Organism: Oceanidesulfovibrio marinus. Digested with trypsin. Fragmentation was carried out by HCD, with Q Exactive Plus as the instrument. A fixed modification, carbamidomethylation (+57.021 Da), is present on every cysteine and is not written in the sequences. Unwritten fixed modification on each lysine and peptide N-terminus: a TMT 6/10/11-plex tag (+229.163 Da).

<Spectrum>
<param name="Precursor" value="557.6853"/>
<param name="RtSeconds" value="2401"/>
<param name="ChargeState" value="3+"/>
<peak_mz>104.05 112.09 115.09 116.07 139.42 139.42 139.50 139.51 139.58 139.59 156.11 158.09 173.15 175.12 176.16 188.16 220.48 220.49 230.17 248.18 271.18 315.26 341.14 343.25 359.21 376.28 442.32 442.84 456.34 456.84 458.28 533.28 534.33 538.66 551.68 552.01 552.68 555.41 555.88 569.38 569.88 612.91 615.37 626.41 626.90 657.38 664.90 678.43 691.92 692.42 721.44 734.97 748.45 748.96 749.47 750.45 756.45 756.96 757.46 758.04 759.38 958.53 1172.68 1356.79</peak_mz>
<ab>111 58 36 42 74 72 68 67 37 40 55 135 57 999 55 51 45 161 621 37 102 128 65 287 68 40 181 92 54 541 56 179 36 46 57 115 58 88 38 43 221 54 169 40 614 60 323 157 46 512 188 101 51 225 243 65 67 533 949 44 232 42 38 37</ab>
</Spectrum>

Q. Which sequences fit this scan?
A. LVIKPENMLR (99%)

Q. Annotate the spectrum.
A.
104.05,imm(M)
112.09,imm(R-NH3)
158.09,y1-NH3
175.12,y1
230.17,cleaved tag
271.18,y2-NH3
315.26,a1
341.14,PEN internal
343.25,b1
442.32,b2
456.84,b4++
533.28,y4
551.68,parent-H2O+++
552.01,parent-NH3+++
555.41,b3
569.88,b6++
615.37,y8++
626.90,b7++
664.90,y9++
692.42,b8++
748.96,b9++
749.47,b9++ isotope
759.38,y6

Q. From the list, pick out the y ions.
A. y1, y4, y6, y8 and y9.